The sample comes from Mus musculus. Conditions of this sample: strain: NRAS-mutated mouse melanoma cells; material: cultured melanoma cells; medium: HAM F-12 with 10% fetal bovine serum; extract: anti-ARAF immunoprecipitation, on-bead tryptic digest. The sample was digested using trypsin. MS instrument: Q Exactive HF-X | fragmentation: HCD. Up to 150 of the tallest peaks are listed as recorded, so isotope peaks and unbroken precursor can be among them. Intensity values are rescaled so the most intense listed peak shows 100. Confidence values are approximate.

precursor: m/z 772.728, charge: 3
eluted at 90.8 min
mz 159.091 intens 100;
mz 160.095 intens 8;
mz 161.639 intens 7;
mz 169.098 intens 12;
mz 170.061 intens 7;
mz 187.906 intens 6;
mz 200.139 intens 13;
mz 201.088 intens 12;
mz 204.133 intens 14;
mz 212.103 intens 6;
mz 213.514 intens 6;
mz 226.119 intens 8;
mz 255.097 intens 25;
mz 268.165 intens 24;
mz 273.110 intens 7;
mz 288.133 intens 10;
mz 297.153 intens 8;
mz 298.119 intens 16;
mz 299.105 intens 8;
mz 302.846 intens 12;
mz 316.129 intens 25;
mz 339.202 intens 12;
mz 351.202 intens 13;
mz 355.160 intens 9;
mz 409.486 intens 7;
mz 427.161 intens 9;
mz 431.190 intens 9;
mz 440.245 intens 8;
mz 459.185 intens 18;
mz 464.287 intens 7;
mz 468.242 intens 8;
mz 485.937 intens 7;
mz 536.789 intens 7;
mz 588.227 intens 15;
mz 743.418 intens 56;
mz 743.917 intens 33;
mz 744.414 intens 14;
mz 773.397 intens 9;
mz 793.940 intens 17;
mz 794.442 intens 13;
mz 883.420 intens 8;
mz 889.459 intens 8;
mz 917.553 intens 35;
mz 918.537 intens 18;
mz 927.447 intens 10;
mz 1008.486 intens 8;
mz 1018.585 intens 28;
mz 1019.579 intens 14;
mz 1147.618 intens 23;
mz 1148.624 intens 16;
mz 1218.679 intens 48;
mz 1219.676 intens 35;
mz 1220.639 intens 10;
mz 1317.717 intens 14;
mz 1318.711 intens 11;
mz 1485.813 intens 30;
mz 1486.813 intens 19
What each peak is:
ion	m/z
y2+ +GK	204.13
y3+ +F	351.20
y4+ +L	464.29
y8+	917.55
y9+ +T	1018.59
y10+ +E	1147.62
y11+ +A	1218.68
y12+ +V	1317.72
y14+ +PA	1485.81
y14++	743.42
y15++ +T	793.94
b2+ +[Acetyl]-TE	273.11
b3+ +W	459.19
b4+ +E	588.23
b2-H2O+	255.10
a3+	431.19
int(PA)	169.10
int(EA)	201.09
int(PAV)	268.17
int(EW-CO)	288.13
int(EW-H2O)	298.12
int(EW)	316.13
int(PAVA)	339.20
int(PAVAE)	468.24
W immonium	159.09
W immonium isotope	160.10
y14++ isotope	743.92
y14++ 2nd isotope	744.41
y15++ isotope	794.44
y10+ isotope	1148.62
y11+ isotope	1219.68
y12+ isotope	1318.71
y14+ isotope	1486.81
Ranking:
- [Acetyl]-TEWEAATPAVAETPDIKLFGK (0.99)
Molecular formula: C106H162N24O34
Theoretical neutral mass: 2315.1685 Da
Share of listed intensity explained: 78%
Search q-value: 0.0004
Observed mass: 2315.162 Da